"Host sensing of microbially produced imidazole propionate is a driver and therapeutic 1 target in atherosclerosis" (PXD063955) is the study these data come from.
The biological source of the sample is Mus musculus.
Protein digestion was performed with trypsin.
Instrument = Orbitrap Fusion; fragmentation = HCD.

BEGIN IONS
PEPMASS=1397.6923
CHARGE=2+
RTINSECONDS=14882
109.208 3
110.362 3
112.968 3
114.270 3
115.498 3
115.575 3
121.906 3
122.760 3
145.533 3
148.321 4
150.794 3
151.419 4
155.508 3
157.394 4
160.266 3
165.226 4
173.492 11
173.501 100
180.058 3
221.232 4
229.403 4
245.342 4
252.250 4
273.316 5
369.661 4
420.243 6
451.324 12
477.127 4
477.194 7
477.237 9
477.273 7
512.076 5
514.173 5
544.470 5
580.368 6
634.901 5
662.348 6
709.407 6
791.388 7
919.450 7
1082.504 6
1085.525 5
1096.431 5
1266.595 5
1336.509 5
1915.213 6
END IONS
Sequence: (tmtpro)-DNQEQYTTIQIANMMEEK(tmtpro)
Estimated confidence: very likely, 90%
Formula: C106[13C]14H194N26[15N]4O41S2
Theoretical neutral mass: 2793.3810 Da
Precursor mass error: -3.9 ppm
Share of listed intensity explained: 20%
Bond coverage: 9 of 17
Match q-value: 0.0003
Precursor neutral mass: 2793.370 Da
Residues the ladder does not order: N2-Q3, T7-A12, N13-M15
Peaks accounted for: 420.243: b1, 451.324: y1, 580.368: y2, 662.348: b3, 709.407: y3, 791.388: b4, 919.450: b5, 1082.504: b6, 1085.525: y6, 1266.595: b8-H2O